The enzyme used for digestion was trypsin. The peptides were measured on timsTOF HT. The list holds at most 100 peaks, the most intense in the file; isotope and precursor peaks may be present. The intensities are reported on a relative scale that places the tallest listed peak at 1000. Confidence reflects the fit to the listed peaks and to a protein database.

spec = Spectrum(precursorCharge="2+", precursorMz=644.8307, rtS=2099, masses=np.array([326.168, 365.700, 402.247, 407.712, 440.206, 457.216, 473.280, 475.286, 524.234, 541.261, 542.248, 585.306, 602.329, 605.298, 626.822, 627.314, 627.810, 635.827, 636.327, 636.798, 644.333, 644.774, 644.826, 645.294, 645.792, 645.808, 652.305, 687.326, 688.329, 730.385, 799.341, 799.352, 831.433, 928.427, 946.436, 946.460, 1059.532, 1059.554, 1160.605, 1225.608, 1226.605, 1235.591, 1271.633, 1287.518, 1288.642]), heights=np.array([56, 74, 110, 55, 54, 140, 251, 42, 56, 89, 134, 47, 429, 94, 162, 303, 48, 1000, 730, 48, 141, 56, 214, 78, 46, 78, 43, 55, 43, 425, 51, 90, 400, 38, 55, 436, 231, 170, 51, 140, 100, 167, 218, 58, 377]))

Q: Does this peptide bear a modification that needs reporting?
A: No, nothing to report.

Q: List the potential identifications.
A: QTLDTQEAQVR (99%)

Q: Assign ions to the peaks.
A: parent-H2O 2+ 635.83; parent-H2O 2+ iso1 636.33; y8 946.46; y5 602.33; y6 730.39; y7 831.43; y4 473.28; y9 1059.53; parent 2+ 644.83; b5-NH3 542.25; y3 402.25; b7-NH3 799.35; b5-H2O 541.26; y6 2+ 365.70; b3-NH3 326.17; y7-NH3 2+ 407.71; b6 687.33; b4-H2O 440.21; y10 1160.61; y5-NH3 585.31; b6 iso1 688.33